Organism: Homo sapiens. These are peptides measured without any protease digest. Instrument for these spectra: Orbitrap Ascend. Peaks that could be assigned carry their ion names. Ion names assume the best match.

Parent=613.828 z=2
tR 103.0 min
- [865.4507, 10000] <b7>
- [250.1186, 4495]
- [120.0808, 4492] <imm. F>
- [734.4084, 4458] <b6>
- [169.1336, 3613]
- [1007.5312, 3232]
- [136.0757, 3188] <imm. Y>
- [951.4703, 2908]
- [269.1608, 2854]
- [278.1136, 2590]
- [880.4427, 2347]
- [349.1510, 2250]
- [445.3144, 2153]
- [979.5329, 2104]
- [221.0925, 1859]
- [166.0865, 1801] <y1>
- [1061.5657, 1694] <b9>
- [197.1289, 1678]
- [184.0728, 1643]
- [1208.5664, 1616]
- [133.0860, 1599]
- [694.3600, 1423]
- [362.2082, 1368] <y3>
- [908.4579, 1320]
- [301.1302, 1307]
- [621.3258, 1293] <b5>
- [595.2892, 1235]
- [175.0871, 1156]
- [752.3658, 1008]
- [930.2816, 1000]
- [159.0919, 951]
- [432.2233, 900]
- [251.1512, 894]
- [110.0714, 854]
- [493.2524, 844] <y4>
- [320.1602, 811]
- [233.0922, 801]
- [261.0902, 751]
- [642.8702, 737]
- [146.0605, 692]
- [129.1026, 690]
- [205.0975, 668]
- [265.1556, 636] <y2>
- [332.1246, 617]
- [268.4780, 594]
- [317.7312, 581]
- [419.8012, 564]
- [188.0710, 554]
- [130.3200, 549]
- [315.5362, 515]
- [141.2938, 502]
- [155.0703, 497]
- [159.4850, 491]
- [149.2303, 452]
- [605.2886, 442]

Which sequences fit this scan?
KYETVIMPVF (near certain)
Probable second peptide in the scan: NYAWVYYHL, charge 2, m/z 614.79; its peaks: y2 269.16, b2 278.11, b3 349.15, y3 432.22, y4 595.29, y5 694.36, y6 880.44, y7 951.47